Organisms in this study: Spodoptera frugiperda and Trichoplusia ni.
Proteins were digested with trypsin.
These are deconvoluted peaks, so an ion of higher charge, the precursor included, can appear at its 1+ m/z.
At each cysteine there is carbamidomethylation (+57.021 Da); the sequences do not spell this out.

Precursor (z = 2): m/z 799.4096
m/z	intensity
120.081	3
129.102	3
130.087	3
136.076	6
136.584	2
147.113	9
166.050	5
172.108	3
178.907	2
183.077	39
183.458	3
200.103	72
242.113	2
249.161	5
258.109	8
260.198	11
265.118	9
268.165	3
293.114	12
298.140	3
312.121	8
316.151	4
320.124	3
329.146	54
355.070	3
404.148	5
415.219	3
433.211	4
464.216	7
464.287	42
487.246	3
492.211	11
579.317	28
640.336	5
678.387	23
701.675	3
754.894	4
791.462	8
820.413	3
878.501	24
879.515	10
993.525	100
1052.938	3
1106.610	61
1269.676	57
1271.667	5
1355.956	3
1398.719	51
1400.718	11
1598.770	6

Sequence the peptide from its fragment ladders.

The neutral mass calculated from the precursor m/z 799.4096 and charge 2+ is 1596.805 Da.

y series, reading in from the C-terminus, initial value water plus a proton (19.018):
y1 147.113: +128.095 = K
y2 260.198: +113.085 = L/I
y4 464.287: +204.089 = a gap that fits F + G (order open)
y5 579.317: +115.030 = D
y6 678.387: +99.070 = V
y7 791.462: +113.075 = L/I
y8 878.501: +87.039 = S
y9 993.525: +115.024 = D
y10 1106.610: +113.085 = L/I
y11 1269.676: +163.066 = Y
y12 1398.719: +129.043 = E
What is left from the last y ion to MH+: 199.09 = a gap that fits A + Q (order open)

b ladder, read from the N-terminal end, beginning with a proton (1.007):
b2 200.103: +199.096 = a gap that fits A + Q (order open)
b3 329.146: +129.043 = E
b4 492.211: +163.065 = Y

Putting the steps together: [199.096 Da]EYLDSLVD[204.089 Da]LK. This is not a full sequence. Leu and Ile weigh the same, so both are written L.

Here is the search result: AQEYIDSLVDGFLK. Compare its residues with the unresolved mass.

AQ weighs 199.096, for the gap of 199.096.
GF weighs 204.090, for the gap of 204.089.
Its calculated mass is 1596.804 Da, and the precursor gives 1596.805.

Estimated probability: 0.99
Interpreted peaks: imm(F) at 120.081 | y_1-H2O at 129.102 | y_1-NH3 at 130.087 | imm(Y) at 136.076 | y_1 at 147.113 | a_2 at 172.108 | b_2-NH3 at 183.077 | b_2 at 200.103 | int(QE) at 258.109 | y_2 at 260.198 | int(EY-CO) at 265.118 | int(EY) at 293.114 | int(IDS-H2O) at 298.140 | b_3-NH3 at 312.121 | int(IDS) at 316.151 | int(DGF) at 320.124 | b_3 at 329.146 | int(DSLV) at 415.219 | int(DGFL) at 433.211 | a_4 at 464.216 | y_4 at 464.287 | b_4 at 492.211 | y_5 at 579.317 | y_6 at 678.387 | y_13-H2O++ at 754.894 | y_7 at 791.462 | y_8 at 878.501 | y_9 at 993.525 | y_10 at 1106.610 | y_11 at 1269.676 | y_12 at 1398.719